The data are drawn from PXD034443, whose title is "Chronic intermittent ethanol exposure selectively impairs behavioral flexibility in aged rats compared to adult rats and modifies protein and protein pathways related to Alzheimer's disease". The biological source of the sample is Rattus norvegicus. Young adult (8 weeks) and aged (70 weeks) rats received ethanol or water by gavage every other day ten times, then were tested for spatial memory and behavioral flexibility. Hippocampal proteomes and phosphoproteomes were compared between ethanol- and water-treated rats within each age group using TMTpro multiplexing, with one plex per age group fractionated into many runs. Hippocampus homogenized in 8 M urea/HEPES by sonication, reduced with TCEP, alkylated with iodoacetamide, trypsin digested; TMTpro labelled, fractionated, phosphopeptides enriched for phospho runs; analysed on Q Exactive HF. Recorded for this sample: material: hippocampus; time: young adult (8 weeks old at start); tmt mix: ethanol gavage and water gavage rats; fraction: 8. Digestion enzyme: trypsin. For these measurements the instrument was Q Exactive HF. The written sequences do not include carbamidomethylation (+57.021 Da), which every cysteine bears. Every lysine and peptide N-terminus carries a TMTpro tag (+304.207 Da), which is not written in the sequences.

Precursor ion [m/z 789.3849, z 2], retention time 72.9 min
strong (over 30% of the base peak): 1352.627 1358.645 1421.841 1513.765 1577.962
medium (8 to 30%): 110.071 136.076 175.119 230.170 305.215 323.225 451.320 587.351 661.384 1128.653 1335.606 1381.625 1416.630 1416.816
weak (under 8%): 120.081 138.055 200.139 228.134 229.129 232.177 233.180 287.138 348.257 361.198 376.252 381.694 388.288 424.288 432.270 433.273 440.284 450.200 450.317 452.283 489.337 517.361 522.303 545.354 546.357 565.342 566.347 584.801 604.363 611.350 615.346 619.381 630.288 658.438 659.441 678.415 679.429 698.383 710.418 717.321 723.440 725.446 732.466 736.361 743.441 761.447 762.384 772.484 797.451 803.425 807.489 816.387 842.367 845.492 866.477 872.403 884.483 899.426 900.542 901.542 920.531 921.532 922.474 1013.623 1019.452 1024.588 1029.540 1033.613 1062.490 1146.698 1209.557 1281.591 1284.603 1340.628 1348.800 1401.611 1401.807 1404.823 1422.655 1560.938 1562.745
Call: FYM[+15.9949]VSYYER (probable, 90%)
Calculated monoisotopic mass: 1576.7557 Da; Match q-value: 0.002; Order taken from the database: Y6-E8
What each peak is: {"y1": 175.12, "y4": 630.29, "y5": 717.32, "y6": 816.39, "b1": 452.28, "b2": 615.35, "b3": 762.38, "y2-NH3": 287.14, "y3-NH3": 450.20, "y7-CH4SO": 899.43, "y8-CH4SO": 1062.49, "b3-CH4SO": 698.38, "b4-CH4SO": 797.45, "b5-CH4SO": 884.48, "a1": 424.29, "a2": 587.35, "imm(F)": 120.08, "imm(Y)": 136.08, "cleaved tag": 305.22}